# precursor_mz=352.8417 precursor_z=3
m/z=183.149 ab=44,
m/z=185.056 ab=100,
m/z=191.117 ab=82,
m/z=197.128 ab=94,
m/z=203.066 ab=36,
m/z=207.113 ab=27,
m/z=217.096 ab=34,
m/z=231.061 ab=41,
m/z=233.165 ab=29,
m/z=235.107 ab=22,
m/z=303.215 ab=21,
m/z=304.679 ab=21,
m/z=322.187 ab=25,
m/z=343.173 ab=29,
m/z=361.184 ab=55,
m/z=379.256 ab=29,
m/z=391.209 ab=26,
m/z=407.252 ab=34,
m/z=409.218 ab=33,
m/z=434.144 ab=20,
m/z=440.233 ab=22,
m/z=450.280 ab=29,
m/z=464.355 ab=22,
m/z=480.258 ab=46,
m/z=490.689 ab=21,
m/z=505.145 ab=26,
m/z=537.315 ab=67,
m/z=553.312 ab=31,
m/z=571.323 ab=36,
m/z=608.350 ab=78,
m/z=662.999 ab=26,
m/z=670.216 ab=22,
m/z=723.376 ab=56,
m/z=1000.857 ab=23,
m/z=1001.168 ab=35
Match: AFDDASFRK, confident
Mods: none
Calculated monoisotopic mass: 1055.5036 Da
Precursor mass error: -0.3 ppm
Backbone bonds with an ion: 5 of 8
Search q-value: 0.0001
From protein: Protease IV (sppA, Q8KBY8)
Residues: 444-452
Observed mass: 1055.503 Da
Residues the ladder does not order: A1-D3, R8-K9
Peak assignments:
a2	191.117
y2	303.215
y5(2+)	304.679
int(SFR)	391.209
y3	450.280
y4	537.315
y5	608.350
y6	723.376

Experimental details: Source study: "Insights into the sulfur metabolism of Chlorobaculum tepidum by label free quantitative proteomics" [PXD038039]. The sample material stems from Chlorobaculum tepidum TLS. Recorded for this sample: material: whole cell lysate; time: 20 hours post incubation. Proteins were cut into peptides with trypsin. Spectra were acquired by HCD fragmentation.